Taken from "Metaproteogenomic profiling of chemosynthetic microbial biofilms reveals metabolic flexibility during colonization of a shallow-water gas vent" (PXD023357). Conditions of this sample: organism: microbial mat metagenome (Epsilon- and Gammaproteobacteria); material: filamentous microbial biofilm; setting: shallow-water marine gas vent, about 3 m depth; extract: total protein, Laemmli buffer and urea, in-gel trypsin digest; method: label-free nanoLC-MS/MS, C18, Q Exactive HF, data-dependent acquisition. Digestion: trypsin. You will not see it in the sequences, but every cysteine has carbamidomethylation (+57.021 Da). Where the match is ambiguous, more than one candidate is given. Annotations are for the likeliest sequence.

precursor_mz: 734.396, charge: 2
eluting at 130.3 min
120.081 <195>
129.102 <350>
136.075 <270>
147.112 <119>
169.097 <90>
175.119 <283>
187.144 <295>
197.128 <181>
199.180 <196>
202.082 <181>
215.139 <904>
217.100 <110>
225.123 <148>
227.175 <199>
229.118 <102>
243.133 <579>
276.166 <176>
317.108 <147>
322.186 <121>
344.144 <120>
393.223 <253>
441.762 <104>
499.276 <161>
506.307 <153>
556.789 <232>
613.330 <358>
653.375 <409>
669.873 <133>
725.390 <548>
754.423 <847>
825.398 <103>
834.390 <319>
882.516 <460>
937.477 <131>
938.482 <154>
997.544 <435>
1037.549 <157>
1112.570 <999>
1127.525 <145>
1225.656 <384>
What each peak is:
y1 +R	175.119
y2 +F	322.186
y3 +A	393.223
y4 +L	506.307
y5 +F	653.375
y6 +T	754.423
y7 +K	882.516
y7^2	441.762
y8 +D	997.544
y8^2	499.276
y9 +D	1112.570
y9^2	556.789
y10 +I	1225.656
y10^2	613.330
y11^2 +L	669.873
b2 +EL	243.133
b2-H2O	225.123
a2	215.139
p-H2O^2	725.390
int LI-CO	199.180
int LI	227.175
int ID	229.118
int IDD	344.144
immonium F	120.081
Potential peptides:
- ELIDDKTFLAFR, confident
Elemental formula: C68H106N16O20; Monoisotopic mass: 1466.7769 Da; Matched intensity: 74%; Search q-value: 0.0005; Precursor neutral mass: 1466.777 Da; Order taken from the database: none